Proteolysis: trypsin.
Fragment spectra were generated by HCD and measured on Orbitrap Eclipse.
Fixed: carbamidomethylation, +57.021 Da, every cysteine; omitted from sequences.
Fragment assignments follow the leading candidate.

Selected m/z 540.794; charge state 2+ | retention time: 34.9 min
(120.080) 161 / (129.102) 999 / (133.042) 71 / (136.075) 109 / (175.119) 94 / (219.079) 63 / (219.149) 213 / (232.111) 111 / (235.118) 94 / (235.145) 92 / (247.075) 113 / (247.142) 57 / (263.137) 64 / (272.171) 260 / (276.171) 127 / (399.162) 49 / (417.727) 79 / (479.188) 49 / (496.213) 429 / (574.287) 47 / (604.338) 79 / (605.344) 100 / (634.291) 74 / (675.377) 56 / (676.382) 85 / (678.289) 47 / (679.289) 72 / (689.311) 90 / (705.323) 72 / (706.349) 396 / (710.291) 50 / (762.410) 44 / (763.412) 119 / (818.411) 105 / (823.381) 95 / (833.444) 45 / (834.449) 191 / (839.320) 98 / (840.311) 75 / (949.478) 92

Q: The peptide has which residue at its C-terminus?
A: Asparagine, i.e. N.

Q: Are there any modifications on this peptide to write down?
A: Nope.

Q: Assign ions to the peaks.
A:
mz,ion
399.162,y3
496.213,y4
706.349,y6
834.449,y7
417.727,y7++
247.142,b2
479.188,y4-NH3
219.149,a2
120.080,imm(F)

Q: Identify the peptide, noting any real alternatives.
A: VFKPLPHEN
Reliability: good, 95%
Alternatives: nothing close